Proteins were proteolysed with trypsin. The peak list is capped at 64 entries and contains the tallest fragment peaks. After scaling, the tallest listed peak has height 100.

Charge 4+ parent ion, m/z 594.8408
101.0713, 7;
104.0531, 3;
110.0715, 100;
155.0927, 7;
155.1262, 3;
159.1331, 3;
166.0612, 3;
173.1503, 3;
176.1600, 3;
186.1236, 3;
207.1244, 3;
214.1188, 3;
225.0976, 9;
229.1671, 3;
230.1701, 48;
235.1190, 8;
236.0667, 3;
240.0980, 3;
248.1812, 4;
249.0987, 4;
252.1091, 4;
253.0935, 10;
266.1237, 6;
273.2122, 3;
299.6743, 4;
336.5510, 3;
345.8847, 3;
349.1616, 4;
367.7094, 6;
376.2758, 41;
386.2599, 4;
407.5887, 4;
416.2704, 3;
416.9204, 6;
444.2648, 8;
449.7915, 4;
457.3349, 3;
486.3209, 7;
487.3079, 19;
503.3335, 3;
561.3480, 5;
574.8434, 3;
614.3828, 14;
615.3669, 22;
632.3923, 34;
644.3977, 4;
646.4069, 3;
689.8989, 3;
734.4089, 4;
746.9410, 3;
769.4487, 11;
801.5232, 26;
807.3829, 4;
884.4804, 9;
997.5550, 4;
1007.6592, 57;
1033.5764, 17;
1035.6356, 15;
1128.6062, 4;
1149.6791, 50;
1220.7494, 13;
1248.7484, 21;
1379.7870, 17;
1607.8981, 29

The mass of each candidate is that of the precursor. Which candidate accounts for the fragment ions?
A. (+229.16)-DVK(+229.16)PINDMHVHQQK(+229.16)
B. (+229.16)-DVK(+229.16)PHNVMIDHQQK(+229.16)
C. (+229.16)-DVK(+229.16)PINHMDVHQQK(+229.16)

Answer B: (+229.16)-DVK(+229.16)PHNVMIDHQQK(+229.16).

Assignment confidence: 99%
Annotation:
376.2758 y1
632.3923 y3
769.4487 y4
884.4804 y5
997.5550 y6
1128.6062 y7
444.2648 b2
801.5232 b3
449.7915 b4(2+)
1035.6356 b5
345.8847 b5(3+)
1149.6791 b6
1248.7484 b7
416.9204 b7(3+)
1379.7870 b8
746.9410 b9(2+)
1607.8981 b10
486.3209 y2-H2O
487.3079 y2-NH3
614.3828 y3-H2O
615.3669 y3-NH3
416.2704 a2
1220.7494 a7
186.1236 int. NV-CO
207.1244 int. PH-CO
214.1188 int. NV
225.0976 int. DH-CO
235.1190 int. PH
252.1091 int. HN
253.0935 int. DH
266.1237 int. HQ
349.1616 int. PHN
457.3349 int. VK(+229.16)
101.0713 immonium Q
104.0531 immonium M
110.0715 immonium H
230.1701 cleaved tag